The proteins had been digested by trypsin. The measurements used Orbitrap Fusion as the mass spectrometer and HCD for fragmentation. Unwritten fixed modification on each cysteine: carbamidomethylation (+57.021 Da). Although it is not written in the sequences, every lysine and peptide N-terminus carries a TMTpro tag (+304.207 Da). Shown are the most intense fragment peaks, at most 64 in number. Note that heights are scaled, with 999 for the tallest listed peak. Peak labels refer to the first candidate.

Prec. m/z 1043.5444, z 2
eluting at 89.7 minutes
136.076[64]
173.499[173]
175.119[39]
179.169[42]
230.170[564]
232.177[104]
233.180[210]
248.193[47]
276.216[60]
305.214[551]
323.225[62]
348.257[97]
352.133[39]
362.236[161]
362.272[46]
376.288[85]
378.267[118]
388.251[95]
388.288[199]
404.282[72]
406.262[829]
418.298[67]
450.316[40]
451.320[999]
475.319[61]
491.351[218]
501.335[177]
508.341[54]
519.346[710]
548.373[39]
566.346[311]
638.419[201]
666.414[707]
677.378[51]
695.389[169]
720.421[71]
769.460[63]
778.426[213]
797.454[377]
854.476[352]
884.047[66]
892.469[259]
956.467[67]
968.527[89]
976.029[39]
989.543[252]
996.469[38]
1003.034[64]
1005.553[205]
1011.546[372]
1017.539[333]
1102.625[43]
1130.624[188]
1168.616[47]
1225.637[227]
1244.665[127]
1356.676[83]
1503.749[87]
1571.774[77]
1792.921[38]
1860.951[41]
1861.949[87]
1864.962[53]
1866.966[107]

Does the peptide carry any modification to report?
Yes - oxidation on M9.

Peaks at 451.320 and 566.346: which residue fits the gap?
The spacing of 115.026 matches aspartate (D), whose residue mass is 115.027.

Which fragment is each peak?
136.076: imm(Y); 305.214: intact tag; 352.133: int MGY; 378.267: a1; 406.262: b1; 451.320: y1; 491.351: a2; 501.335: b2-H2O; 519.346: b2; 566.346: y2; 638.419: a3; 666.414: b3; 677.378: y3-H2O; 695.389: y3; 769.460: a4; 778.426: y4-CH4SO; 797.454: b4; 854.476: b5; 892.469: y5-CH4SO; 956.467: y5; 989.543: a6; 1005.553: y6-CH4SO; 1011.546: precursor-CH4SO^2; 1017.539: b6; 1102.625: a7; 1130.624: b7; 1168.616: y7-CH4SO; 1225.637: y8-CH4SO; 1244.665: b8; 1356.676: y9-CH4SO; 1503.749: y10-CH4SO; 1571.774: b11-CH4SO

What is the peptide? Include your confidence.
TIFMGYLNM[Oxidation]EDK (confidence 99%)